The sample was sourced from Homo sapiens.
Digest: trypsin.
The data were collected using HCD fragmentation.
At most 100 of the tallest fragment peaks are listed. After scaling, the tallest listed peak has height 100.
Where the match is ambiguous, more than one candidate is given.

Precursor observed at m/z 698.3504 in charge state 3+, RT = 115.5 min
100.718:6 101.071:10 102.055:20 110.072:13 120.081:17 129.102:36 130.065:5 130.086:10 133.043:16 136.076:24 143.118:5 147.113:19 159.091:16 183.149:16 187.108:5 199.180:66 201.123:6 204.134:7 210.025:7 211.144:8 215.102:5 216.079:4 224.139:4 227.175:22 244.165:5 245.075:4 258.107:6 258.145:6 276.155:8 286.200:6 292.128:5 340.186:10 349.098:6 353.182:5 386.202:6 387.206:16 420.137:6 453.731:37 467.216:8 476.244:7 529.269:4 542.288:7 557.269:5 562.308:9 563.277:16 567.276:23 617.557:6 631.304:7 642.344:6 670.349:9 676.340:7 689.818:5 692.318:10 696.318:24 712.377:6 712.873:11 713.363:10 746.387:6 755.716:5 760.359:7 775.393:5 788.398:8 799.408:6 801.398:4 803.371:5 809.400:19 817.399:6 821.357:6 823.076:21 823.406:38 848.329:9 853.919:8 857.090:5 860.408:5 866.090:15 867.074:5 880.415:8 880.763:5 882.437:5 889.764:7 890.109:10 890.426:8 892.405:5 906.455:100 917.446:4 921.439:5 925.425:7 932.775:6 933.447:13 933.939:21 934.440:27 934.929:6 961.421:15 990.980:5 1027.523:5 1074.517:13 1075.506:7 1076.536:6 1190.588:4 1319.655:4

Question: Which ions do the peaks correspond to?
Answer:
| m/z | ion |
|---|---|
| 906.46 | y7 |
| 199.18 | a2 |
| 453.73 | y7²⁺ |
| 129.10 | y1-H2O |
| 934.44 | y16²⁺ iso1 |
| 136.08 | imm(Y) |
| 696.32 | y5 |
| 567.28 | y4 |
| 227.18 | b2 |
| 933.94 | y16²⁺ |
| 102.06 | imm(E) |
| 147.11 | y1 |
| 809.40 | y6 |
| 133.04 | imm(C(cam)) |
| 387.21 | b3 |
| 1074.52 | b10 |
| 130.09 | y1-NH3 |
| 340.19 | int. PLE |
| 101.07 | imm(Q) |
| 276.16 | y2 |
| 788.40 | y14²⁺ |
| 853.92 | y15²⁺ |
| 631.30 | int. PLEYQ |
| 925.43 | y16-NH3²⁺ |
| 420.14 | int. C(+57.02)MGA |
| 258.15 | y2-H2O |
| 349.10 | int. C(+57.02)MG |
| 386.20 | y3-H2O |
| 1190.59 | y10 |
| 1319.66 | y11 |

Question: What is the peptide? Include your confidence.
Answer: IIC(+57.02)MGAKENGLPLEYQEK
P(correct): 0.99

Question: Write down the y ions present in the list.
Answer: y1, y2, y4, y5, y6, y7, y10, y11, y14, y15 and y16.